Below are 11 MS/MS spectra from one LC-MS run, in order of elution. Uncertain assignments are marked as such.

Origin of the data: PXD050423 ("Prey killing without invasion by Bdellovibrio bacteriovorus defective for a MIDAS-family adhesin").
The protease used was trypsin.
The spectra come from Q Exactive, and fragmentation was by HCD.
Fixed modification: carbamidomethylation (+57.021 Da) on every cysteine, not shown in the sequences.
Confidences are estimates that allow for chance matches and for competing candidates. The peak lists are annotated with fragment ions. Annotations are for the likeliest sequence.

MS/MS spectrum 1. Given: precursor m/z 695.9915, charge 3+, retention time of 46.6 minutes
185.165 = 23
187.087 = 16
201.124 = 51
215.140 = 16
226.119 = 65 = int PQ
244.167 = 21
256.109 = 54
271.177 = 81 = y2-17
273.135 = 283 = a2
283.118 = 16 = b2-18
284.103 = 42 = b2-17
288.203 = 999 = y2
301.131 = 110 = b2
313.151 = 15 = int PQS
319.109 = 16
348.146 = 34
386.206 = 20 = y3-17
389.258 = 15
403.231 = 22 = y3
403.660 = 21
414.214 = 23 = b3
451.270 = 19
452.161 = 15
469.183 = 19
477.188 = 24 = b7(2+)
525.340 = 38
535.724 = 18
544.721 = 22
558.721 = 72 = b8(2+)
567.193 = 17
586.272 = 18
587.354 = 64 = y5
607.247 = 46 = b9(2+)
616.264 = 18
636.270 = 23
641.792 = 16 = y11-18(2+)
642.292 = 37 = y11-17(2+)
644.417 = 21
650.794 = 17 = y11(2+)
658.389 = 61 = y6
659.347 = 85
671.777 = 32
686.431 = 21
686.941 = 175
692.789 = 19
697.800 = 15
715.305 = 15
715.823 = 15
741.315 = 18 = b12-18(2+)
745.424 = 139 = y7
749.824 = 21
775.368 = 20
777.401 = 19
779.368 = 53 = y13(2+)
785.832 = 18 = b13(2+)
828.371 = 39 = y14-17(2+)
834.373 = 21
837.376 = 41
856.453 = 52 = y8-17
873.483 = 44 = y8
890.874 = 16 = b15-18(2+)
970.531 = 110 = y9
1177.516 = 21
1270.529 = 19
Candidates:
1. NWIDKEEYPQSAAIDLR + a calcium ion in place of two protons (+37.947 Da) (site open) 90%

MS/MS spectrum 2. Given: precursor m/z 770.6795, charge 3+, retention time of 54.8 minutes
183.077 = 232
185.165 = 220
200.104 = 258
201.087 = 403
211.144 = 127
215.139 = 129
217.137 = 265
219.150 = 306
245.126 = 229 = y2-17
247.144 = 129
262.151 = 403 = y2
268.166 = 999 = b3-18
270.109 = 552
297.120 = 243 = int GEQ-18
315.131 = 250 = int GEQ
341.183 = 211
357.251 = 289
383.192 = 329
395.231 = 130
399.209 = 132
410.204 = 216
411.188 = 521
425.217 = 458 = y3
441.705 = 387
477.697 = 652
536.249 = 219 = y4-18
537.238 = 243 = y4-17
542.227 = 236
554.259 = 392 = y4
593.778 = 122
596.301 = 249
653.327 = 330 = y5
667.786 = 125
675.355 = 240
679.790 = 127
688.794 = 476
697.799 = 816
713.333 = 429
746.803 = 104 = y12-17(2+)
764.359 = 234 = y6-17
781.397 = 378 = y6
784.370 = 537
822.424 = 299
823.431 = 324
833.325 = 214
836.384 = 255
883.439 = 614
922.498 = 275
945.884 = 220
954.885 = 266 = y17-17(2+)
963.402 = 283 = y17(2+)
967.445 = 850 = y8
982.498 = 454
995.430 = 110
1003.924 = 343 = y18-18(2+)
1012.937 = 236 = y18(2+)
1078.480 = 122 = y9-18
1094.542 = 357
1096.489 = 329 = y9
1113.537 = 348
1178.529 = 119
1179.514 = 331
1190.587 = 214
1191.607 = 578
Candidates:
1. ATIVNAGSSDFLEGEQVEYSR with a calcium ion in place of two protons (+37.947 Da); the site is not settled 40%

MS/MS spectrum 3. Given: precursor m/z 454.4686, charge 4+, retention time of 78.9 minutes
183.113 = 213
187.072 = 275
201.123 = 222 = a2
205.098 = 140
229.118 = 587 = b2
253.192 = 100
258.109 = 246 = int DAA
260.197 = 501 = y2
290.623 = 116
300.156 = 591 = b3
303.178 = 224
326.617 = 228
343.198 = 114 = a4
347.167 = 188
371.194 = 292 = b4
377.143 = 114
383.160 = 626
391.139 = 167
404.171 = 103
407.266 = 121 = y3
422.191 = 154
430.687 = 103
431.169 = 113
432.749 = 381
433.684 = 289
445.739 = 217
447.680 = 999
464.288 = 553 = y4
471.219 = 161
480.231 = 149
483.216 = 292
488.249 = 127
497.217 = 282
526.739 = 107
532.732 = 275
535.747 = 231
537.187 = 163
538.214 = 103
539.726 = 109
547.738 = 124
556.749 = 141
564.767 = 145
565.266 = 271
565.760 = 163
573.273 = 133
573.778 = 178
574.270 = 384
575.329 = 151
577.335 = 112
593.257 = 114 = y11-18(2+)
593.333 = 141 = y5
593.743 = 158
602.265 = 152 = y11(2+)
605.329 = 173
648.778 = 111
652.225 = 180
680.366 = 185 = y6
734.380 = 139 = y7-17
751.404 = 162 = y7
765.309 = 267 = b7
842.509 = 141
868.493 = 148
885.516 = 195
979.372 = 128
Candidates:
1. LDAALQDEVAASEGFLK plus a calcium ion in place of two protons (+37.947 Da), site not determined 90%

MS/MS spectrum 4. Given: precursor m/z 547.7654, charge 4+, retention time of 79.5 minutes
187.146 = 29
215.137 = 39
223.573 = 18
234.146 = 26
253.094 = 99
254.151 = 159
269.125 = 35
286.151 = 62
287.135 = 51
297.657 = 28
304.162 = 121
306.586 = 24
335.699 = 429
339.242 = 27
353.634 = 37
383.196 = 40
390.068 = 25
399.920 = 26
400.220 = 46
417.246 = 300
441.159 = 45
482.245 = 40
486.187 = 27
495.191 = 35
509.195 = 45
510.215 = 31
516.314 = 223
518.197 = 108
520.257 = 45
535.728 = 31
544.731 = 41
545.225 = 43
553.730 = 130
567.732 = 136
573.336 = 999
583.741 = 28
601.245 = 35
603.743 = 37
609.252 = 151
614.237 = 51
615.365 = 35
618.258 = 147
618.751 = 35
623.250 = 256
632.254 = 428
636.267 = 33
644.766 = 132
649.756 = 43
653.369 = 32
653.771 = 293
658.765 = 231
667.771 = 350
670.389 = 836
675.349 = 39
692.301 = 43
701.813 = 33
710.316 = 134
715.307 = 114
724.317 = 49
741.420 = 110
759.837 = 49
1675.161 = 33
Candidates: no confident match

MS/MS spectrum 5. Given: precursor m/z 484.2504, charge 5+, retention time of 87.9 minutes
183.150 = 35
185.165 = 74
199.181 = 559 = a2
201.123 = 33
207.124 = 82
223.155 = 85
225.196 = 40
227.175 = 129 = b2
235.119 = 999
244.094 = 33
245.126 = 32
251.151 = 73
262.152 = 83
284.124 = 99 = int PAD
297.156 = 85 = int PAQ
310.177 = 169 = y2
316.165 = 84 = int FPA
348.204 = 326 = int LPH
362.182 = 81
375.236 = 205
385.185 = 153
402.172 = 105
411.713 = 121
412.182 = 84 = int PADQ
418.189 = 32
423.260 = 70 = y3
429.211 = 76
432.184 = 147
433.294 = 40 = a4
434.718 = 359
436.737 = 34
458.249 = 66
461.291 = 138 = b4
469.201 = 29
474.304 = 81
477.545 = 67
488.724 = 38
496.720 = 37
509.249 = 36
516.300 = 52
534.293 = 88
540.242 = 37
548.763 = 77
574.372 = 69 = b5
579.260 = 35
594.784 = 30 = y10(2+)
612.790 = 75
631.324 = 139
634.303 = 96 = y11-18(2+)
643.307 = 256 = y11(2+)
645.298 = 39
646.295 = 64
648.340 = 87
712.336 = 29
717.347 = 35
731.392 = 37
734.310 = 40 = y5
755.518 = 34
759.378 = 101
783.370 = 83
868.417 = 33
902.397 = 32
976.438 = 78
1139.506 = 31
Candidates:
1. LLPHIPADQFPAQALACELYK with a sodium ion in place of a proton (+21.982 Da); the site is not settled 40%

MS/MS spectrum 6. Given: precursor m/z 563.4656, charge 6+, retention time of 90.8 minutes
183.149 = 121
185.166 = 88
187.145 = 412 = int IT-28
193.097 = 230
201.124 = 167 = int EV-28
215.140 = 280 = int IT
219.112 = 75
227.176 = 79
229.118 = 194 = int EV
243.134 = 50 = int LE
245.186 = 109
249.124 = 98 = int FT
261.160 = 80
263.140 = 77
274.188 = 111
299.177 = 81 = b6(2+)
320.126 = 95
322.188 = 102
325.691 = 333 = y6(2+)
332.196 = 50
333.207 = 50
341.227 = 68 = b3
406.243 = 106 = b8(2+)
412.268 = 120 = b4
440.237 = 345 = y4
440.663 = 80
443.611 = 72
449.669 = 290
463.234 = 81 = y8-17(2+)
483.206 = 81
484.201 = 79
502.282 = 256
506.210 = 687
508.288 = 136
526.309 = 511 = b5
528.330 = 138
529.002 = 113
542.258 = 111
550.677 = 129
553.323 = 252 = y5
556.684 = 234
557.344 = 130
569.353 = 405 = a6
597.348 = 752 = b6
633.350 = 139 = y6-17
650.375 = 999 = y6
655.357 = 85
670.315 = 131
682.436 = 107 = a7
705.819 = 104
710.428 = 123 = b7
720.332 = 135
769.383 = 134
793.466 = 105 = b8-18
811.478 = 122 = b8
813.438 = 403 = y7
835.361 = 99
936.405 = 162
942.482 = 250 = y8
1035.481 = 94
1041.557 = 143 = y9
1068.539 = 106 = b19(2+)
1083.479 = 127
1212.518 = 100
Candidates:
1. RAIANAITLEFTDGTRFEEVVVEYPIGHAR selected as M+1 90%
Formula: C151H236N42O46
Matched intensity: 58%
Residues whose order the peaks leave open: R1-I3, L9-E19, G27-R30

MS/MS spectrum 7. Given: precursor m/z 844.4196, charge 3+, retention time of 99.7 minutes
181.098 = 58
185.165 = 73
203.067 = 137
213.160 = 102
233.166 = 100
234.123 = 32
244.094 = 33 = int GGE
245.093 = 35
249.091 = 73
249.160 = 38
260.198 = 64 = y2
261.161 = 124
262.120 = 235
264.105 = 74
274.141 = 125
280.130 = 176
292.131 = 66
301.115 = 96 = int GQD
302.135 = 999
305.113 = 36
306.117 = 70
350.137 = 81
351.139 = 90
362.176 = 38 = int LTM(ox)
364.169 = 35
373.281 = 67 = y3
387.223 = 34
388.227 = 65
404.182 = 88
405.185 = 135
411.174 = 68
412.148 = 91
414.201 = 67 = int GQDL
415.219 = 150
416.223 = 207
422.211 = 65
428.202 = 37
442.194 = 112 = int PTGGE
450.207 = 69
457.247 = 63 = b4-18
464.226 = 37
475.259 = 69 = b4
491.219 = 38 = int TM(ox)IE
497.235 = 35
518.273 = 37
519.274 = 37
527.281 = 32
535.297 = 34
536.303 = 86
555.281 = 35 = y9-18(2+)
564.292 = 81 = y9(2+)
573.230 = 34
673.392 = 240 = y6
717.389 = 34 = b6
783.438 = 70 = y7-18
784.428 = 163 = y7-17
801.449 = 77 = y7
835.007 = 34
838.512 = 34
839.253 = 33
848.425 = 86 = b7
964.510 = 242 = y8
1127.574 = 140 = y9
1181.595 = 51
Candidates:
1. LLTM(ox)IEMPTGGELYYQGQDLLK selected as M+2 90%
Formula: C113H181N25O36S2
Matched intensity: 30%
Residues whose order the peaks leave open: L1-M4, I5-E6, P8-L13, G17-D19, L21-K22

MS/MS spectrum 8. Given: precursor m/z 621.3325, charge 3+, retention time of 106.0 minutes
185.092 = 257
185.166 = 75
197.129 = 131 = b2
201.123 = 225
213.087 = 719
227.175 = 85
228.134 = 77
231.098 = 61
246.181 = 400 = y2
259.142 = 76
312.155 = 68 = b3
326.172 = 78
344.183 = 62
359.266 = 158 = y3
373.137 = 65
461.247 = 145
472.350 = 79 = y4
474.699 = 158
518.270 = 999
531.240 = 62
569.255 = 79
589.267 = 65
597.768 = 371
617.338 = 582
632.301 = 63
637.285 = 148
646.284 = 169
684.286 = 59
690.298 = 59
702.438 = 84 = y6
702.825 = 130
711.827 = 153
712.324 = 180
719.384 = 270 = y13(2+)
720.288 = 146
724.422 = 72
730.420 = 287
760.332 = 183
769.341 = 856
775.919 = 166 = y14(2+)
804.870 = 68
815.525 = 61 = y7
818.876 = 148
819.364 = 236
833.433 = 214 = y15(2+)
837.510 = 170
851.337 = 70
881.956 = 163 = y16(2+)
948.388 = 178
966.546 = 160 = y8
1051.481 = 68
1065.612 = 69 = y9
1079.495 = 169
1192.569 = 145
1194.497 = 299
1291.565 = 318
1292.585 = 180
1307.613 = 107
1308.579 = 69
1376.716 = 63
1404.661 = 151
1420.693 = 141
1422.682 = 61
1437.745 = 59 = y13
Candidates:
1. VPDIGADEVEITEILVK and a sodium ion in place of a proton (+21.982 Da), position not fixed by the fragments 90%

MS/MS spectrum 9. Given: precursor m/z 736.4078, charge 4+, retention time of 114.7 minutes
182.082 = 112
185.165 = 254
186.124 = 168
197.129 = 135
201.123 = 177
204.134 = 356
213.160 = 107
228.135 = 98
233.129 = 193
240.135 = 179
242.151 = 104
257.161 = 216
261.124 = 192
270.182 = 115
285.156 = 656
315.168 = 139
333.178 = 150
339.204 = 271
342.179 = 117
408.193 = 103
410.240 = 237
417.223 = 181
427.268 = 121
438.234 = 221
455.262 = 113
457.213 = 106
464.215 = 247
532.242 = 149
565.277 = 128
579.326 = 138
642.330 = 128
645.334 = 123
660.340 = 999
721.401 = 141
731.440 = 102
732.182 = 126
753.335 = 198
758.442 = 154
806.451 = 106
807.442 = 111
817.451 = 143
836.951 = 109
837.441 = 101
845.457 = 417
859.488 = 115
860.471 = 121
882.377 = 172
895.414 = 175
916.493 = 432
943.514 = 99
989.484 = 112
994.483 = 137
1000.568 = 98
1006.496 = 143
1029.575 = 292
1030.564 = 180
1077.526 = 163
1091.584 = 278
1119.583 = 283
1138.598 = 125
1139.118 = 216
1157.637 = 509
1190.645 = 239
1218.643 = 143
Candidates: unassigned

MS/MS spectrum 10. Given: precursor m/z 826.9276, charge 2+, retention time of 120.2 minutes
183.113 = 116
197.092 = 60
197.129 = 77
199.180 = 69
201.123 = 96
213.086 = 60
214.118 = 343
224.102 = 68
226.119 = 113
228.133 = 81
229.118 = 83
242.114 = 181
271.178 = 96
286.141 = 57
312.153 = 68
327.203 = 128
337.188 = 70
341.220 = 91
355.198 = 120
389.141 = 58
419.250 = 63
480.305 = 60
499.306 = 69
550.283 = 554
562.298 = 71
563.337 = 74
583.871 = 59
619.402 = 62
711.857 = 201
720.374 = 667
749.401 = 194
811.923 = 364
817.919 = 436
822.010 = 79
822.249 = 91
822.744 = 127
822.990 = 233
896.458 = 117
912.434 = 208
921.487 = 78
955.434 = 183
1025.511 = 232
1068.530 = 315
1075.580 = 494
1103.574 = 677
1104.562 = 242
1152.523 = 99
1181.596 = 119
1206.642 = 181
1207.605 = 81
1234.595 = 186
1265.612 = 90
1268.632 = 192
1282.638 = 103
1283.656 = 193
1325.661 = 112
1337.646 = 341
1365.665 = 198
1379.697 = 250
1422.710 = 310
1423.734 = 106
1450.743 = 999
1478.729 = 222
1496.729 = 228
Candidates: none found

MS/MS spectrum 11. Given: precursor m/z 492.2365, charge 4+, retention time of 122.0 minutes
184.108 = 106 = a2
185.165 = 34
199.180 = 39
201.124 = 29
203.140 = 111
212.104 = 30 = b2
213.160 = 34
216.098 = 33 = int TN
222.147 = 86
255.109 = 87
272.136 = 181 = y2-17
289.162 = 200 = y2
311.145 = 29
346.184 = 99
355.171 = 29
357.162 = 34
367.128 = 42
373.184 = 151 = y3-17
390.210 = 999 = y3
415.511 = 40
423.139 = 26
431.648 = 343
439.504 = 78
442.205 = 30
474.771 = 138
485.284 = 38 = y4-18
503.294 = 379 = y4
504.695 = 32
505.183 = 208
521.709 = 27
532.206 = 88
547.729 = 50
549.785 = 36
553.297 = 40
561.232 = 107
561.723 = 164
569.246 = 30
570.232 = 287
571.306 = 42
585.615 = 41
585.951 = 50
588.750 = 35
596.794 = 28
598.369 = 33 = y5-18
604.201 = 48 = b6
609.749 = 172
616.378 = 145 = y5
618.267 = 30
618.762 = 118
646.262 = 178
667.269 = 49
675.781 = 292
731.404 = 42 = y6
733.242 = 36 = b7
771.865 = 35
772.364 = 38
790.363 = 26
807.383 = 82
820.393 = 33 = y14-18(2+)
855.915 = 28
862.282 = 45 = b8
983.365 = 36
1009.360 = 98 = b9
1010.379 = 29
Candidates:
1. NPPAGEEEFLLDLLTNR, carrying a calcium ion in place of two protons (+37.947 Da) at an undetermined site 90%